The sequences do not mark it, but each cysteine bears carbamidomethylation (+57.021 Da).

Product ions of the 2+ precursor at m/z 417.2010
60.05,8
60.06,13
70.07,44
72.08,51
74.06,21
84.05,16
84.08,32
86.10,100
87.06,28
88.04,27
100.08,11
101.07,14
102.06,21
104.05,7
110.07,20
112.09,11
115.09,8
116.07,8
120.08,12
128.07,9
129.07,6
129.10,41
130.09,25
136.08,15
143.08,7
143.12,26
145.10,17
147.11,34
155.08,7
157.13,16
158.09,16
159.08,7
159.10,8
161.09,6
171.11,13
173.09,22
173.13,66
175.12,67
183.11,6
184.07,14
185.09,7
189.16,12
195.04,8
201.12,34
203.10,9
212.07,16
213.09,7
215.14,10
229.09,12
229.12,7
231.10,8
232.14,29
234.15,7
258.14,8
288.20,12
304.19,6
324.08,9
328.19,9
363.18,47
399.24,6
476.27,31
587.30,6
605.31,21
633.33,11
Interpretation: NNELMGR [0.98]
PTMs: none
Calculated monoisotopic mass: 832.3861 Da
Mass error: +1.6 ppm
Bonds covered: 5 of 6
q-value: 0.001
Neutral mass: 832.387 Da
Order not shown by the fragments: none
Matched peaks:
| m/z | ion |
|---|---|
| 86.10 | immonium L/I |
| 175.12 | y1 |
| 363.18 | y3 |
| 476.27 | y4 |
| 232.14 | y2 |
| 87.06 | a1 |
| 102.06 | immonium E |
| 605.31 | y5 |
| 84.05 | immonium E-H2O |
| 158.09 | y1-NH3 |
| 212.07 | b2-NH3 |
| 229.09 | b2 |
| 112.09 | immonium R-NH3 |
| 104.05 | immonium M |
| 587.30 | y5-H2O |

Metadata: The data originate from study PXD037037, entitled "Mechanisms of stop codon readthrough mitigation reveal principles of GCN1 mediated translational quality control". The study's record names Caenorhabditis elegans and Homo sapiens. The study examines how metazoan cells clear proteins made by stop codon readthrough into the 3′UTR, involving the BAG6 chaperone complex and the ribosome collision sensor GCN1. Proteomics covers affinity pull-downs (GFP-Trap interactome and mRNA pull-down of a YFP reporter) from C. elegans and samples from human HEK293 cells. Enzyme: trypsin. MS/MS on Q Exactive HF, fragmentation by HCD.